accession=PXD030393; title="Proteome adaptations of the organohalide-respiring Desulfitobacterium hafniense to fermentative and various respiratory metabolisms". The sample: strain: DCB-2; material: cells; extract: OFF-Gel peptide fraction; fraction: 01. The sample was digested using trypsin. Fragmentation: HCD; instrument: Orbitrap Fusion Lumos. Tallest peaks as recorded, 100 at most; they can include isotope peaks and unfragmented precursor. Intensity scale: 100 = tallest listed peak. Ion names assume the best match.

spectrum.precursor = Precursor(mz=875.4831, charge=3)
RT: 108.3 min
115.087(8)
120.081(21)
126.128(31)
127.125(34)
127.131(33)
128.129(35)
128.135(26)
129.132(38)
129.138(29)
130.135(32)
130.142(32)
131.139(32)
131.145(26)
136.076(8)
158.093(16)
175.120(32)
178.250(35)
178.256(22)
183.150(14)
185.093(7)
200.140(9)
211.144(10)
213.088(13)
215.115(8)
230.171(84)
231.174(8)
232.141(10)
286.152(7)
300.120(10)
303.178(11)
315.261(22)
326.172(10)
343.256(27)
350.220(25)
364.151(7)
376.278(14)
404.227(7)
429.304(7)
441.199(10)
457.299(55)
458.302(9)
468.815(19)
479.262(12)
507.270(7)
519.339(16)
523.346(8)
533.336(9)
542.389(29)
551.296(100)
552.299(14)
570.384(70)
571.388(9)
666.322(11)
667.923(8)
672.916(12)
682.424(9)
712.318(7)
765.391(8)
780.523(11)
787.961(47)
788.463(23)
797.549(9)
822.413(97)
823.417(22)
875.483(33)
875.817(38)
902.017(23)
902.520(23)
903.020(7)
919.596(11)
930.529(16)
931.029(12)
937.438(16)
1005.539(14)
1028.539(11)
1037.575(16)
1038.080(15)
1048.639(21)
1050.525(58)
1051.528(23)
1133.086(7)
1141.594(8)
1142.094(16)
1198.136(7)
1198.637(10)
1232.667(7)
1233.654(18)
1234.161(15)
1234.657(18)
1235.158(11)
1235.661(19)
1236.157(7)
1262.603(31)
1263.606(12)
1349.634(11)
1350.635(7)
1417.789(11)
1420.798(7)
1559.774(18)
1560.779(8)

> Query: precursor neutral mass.
2623.427 Da. Working: subtract the proton mass 1.00728 from the m/z, then multiply by 3.

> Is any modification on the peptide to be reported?
Yes. Modification(s): a TMT 6/10/11-plex tag on the N-terminus.

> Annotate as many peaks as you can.
175.120 y(1) +R, 232.141 y(2) +G, 303.178 y(3) +A, 404.227 y(4) +T, 551.296 y(5) +F, 666.322 y(6) +D, 765.391 y(7) +V, 822.413 y(8) +G, 937.438 y(9) +D, 1050.525 y(10) +L, 1262.603 y(12) +PD, 1349.634 y(13) +S, 1559.774 y(15) +PL, 1141.594 y(21)^2+, 343.256 b(1) +[TMT6plex]-I, 457.299 b(2) +N, 570.384 b(3) +I, 780.523 b(5) +PL, 468.815 b(6)^2+ +R, 533.336 b(7)^2+ +E, 787.961 b(12)^2+, 902.017 b(14)^2+ +LD, 930.529 b(15)^2+ +G, 1037.575 b(17)^2+ +VD, 158.093 y(1)-17, 215.115 y(2)-17, 286.152 y(3)-17, 1133.086 y(21)-17^2+, 919.596 b(6)-17, 1048.639 b(7)-17, 672.916 b(10)-18^2+, 315.261 a(1), 429.304 a(2), 542.389 a(3), 875.483 prec^3+, 183.150 internal IP-28, 185.093 internal SP, 211.144 internal IP, 213.088 internal PD, 300.120 internal SPD, 326.172 internal PDL, 364.151 internal DFT, 441.199 internal PDLD, 120.081 imm F, 230.171 intact tag, 126.128 reporter, 127.125 reporter, 127.131 reporter, 128.129 reporter, 128.135 reporter, 129.132 reporter, 129.138 reporter, 130.135 reporter, 130.142 reporter, 131.139 reporter, 131.145 reporter, 231.174 intact tag 13C, 458.302 b(2) 13C, 552.299 y(5) 13C, 571.388 b(3) 13C, 788.463 b(12)^2+ 13C, 823.417 y(8) 13C, 875.817 prec^3+ 13C, 902.520 b(14)^2+ 13C, 903.020 b(14)^2+ 13C2, 931.029 b(15)^2+ 13C, 1038.080 b(17)^2+ 13C, 1051.528 y(10) 13C, 1142.094 y(21)^2+ 13C, 1263.606 y(12) 13C, 1350.635 y(13) 13C, 1560.779 y(15) 13C

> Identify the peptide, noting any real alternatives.
[TMT6plex]-INIPLREPLSPDLDGVDFTAGR, 99%

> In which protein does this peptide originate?
2-succinyl-5-enolpyruvyl-6-hydroxy-3-cyclohexene-1-carboxylate synthase (menD, B8FTY8), residues 163 to 184.

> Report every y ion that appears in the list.
y1, y2, y3, y4, y5, y6, y7, y8, y9, y10, y12, y13, y15 and y21.